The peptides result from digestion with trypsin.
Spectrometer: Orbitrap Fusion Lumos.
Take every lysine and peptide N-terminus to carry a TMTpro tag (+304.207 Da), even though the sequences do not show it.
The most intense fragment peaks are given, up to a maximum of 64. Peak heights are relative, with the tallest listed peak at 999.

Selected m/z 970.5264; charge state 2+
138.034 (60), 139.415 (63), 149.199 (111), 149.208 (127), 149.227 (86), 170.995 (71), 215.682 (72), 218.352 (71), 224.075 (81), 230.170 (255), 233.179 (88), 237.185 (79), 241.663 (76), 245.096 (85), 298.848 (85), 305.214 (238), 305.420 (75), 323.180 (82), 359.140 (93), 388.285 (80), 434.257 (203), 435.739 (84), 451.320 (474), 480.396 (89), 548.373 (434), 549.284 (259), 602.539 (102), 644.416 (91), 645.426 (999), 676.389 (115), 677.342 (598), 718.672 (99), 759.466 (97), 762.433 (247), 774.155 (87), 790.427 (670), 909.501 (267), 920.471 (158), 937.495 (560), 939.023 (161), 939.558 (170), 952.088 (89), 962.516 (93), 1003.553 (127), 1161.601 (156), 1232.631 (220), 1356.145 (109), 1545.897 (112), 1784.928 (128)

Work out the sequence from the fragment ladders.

The neutral mass is 1939.038 Da for the 2+ precursor at m/z 970.5264.

Here is the y series, read from the C-terminus and starting from water plus a proton (19.018):
y1 451.320: +432.302 = K(+304.21)
y2 548.373: +97.053 = P
y3 645.426: +97.053 = P
y4 759.466: +114.040 = N
y6 1003.553: +244.087 = a gap that fits D + E, or M(+15.99) + P (order open)
Delta mass, final y ion to intact peptide (MH+): 936.49 = a stretch that the mass alone does not identify

b ladder (N-terminus first), start = proton (1.007):
b1 434.257: +433.250 = E with the terminal +304.21
b2 549.284: +115.027 = D
b3 677.342: +128.058 = Q
b4 790.427: +113.085 = L/I
b5 937.495: +147.068 = F

Reading, N- to C-terminus: EDQLF<244.087>NPPK (unresolved stretches are given as masses). Any L could be I.

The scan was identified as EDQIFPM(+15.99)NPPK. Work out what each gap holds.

244.087: PM(+15.99), 244.088 by calculation
Peptide mass: 1939.037 Da (calculated).

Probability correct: 99%
Marked peaks: 245.096 is int. PM(+15.99); 305.214 is cleaved tag; 359.140 is int. PM(+15.99)N; 434.257 is b1; 451.320 is y1; 548.373 is y2; 549.284 is b2; 645.426 is y3; 677.342 is b3; 759.466 is y4; 762.433 is a4; 790.427 is b4; 909.501 is a5; 920.471 is b5-NH3; 937.495 is b5; 939.558 is y6-CH4SO; 1003.553 is y6